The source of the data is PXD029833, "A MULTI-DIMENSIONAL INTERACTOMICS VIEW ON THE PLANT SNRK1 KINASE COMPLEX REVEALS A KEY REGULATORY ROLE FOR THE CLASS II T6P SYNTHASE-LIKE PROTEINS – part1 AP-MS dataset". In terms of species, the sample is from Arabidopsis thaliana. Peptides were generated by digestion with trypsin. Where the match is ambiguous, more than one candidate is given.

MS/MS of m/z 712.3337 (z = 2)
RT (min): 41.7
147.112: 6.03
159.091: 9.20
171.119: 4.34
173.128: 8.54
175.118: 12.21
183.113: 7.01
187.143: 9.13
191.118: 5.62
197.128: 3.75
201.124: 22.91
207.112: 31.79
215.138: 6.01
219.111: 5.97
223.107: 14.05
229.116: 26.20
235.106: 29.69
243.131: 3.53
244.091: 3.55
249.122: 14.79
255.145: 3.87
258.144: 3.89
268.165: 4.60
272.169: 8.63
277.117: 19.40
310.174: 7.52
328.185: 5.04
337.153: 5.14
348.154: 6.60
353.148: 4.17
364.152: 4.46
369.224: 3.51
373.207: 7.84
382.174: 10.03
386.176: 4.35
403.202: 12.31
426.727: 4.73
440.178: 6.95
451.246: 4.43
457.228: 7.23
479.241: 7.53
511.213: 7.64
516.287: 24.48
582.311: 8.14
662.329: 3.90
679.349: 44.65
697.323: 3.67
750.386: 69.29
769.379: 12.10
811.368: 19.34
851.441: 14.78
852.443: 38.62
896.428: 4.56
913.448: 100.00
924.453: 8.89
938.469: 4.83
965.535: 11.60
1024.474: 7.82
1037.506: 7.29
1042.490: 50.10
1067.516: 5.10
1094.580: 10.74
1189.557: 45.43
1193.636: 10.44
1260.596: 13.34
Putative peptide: YAFEYAYLNNR (confidence 99%)
Mods: none; Intensity explained: 60%; Neutral mass: 1422.653 Da
Fragment matches:
- y1, 175.118
- y3, 403.202
- y4, 516.287
- y5, 679.349
- y6, 750.386
- y7, 913.448
- y7^2, 457.228
- y8, 1042.490
- y9, 1189.557
- y10, 1260.596
- b2, 235.106
- b3, 382.174
- b4, 511.213
- y3-NH3, 386.176
- y5-NH3, 662.329
- y7-NH3, 896.428
- y8-H2O, 1024.474
- a2, 207.112
- internal-AF-CO, 191.118
- internal-AF, 219.111
- internal-FE-CO, 249.122
- internal-FE, 277.117
- internal-AFE, 348.154
- internal-FEY, 440.178